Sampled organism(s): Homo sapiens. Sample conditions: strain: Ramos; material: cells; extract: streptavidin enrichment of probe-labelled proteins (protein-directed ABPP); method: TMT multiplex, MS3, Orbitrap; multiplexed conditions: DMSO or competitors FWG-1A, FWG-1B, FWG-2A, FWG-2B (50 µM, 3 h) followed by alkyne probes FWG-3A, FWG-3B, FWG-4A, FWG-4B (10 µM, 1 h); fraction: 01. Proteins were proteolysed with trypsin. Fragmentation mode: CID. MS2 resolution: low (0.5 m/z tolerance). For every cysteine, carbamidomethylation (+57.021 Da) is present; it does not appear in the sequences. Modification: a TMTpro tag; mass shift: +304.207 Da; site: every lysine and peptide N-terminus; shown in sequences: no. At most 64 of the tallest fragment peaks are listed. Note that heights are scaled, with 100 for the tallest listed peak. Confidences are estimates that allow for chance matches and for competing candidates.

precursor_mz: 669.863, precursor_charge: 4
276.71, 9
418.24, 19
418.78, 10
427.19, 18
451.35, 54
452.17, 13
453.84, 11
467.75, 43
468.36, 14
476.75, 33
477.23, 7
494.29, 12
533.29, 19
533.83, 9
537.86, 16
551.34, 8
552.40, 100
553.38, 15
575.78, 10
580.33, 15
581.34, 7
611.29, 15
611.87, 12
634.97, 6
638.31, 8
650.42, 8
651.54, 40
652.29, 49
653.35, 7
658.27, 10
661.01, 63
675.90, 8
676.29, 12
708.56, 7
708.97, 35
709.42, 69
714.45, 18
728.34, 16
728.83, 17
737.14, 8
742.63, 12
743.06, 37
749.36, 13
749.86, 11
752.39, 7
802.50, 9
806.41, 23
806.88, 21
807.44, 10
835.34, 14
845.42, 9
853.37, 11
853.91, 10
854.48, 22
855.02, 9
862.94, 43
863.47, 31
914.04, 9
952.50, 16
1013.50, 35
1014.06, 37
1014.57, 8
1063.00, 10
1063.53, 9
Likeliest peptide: SDMNTVLNYIFSHAQVTK [high]
Matched intensity: 35% | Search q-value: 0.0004 | Measured neutral mass: 2675.423 Da | Order not shown by the fragments: S1-M3, Y9-I10, F11-S12, A14-Q15
Peak labels: 552.40 -> y2 | 451.35 -> y1 | 862.94 -> y12++ | 651.54 -> y3 | 1013.50 -> b15++ | 806.41 -> y11++ | 952.50 -> b6 | 728.34 -> b10++ | 553.38 -> y2 isotope | 835.34 -> b5-H2O | 452.17 -> y1 isotope | 749.36 -> y10++ | 853.37 -> b5 | 1063.00 -> b16++ | 914.04 -> b13++ | 845.42 -> b12++ | 276.71 -> y2++ | 638.31 -> b3 | 752.39 -> b4